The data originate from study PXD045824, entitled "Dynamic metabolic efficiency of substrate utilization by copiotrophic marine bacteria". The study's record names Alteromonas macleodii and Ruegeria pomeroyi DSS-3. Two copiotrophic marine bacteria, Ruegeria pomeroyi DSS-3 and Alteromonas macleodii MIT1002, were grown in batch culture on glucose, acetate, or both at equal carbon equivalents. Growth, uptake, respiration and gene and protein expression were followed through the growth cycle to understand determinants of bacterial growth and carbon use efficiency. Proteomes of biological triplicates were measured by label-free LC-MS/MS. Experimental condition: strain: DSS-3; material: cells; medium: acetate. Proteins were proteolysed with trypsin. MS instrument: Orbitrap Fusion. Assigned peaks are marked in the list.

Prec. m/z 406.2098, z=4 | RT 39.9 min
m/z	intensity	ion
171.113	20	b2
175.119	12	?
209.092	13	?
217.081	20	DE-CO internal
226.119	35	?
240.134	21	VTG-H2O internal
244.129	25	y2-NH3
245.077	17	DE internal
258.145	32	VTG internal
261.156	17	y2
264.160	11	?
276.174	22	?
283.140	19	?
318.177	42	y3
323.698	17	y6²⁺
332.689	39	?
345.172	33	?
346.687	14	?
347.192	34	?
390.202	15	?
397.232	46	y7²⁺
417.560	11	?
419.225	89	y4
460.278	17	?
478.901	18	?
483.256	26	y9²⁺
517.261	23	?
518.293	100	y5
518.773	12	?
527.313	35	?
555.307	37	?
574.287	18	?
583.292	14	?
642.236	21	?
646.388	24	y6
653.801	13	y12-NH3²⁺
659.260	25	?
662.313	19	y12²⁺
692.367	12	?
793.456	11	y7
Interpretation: AVKDENGDFKVTGNK
Certainty: 0.99
Competing matches: none in contention
Formula: C69H112N20O25
Monoisotopic mass: 1620.8107 Da
Bonds covered: 9 of 14
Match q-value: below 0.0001
Source protein: Isobutyryl-CoA dehydrogenase (SPO0693, Q5LVK7)
Location: 315-329
Organism: Ruegeria pomeroyi
Neutral mass: 1620.810 Da
Looks chimeric with: GMRPIHSEKELAEK [z=4] - 345.172 b3; 347.192 y3; 460.278 y4; 555.307 b5; 692.367 b6